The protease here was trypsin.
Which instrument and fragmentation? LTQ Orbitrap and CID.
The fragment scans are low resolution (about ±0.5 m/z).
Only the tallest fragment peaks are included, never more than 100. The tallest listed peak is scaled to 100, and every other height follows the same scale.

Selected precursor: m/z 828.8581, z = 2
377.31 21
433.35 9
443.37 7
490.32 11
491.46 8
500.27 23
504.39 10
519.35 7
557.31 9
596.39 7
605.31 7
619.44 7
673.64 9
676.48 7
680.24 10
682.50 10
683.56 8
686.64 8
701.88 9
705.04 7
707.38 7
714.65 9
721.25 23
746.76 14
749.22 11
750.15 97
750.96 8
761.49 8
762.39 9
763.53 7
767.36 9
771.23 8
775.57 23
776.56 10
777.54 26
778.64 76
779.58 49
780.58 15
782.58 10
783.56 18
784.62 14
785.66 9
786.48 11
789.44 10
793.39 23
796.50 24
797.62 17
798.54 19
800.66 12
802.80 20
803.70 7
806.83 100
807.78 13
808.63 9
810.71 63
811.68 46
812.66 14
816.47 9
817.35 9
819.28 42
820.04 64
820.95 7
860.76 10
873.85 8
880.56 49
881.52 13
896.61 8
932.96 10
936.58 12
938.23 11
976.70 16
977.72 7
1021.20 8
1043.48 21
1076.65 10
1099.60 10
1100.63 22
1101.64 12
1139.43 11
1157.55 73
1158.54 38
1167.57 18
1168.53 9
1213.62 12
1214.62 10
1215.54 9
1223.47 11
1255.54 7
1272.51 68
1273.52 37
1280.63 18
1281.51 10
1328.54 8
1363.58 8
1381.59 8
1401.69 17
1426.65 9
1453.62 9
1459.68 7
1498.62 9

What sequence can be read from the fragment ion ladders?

Precursor record: m/z 828.8581 | charge 2+ | neutral mass 1655.702 Da.

The y series goes from the C-terminus, and its starting value is water plus a proton (19.018):
y ion 377.31: +358.29 = an unresolved gap
y ion 490.32: +113.01 = L/I
y ion 619.44: +129.12 = E
y ion 880.56: +261.12 = a gap that may be C(+57.02) + T, or F + N, or M(+15.99) + N (this step gives no order)
y ion 1043.48: +162.92 = Y
y ion 1100.63: +57.15 = G
y ion 1157.55: +56.92 = G
y ion 1272.51: +114.96 = D
y ion 1401.69: +129.18 = E
y ion 1498.62: +96.93 = P
The last y ion falls 158.09 short of MH+, which corresponds to T with the terminal +57.02

Start at 1.007 (a proton) and follow the b series from the N-terminus:
b ion 500.27: +499.26 = an unresolved gap
b ion 557.31: +57.04 = G
b ion 777.54: +220.23 = a gap that may be G + Y (this step gives no order)
b ion 1167.57: +390.03 = an unresolved gap
b ion 1280.63: +113.06 = L/I
b ion 1381.59: +100.96 = T
Subtracting water and the last b ion from MH+: 257.11 = a gap that may be A + W, or C(+57.02) + P, or E + K/Q, or R + T (this step gives no order)

Putting the steps together: [Carbamidomethyl]-TPEDGGY<261.12>ELT<257.11>. This is not a full sequence. Mass does not tell L from I, so L stands for either.

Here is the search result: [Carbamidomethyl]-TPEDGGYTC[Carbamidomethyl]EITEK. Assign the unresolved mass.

Gap 261.12 -> TC[Carbamidomethyl] (261.078)
Gap 257.11 -> EK (257.138)
Peptide mass: 1655.698 Da (calculated).

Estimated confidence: fairly high, 85%
Ion assignments:
  377.31 y3
  490.32 y4
  619.44 y5
  880.56 y7
  1043.48 y8
  1100.63 y9
  1157.55 y10
  1272.51 y11
  1401.69 y12
  1498.62 y13
  750.15 y13(2+)
  500.27 b4
  557.31 b5
  777.54 b7
  1167.57 b10
  1280.63 b11
  1381.59 b12
  761.49 y6-H2O
  762.39 y6-NH3
  1255.54 y11-NH3
  596.39 b6-H2O
  1363.58 b12-H2O
  820.04 precursor-H2O(2+)
  881.52 y7 isotope
  1101.64 y9 isotope
  1158.54 y10 isotope
  1168.53 b10 isotope
  1273.52 y11 isotope
  1281.51 b11 isotope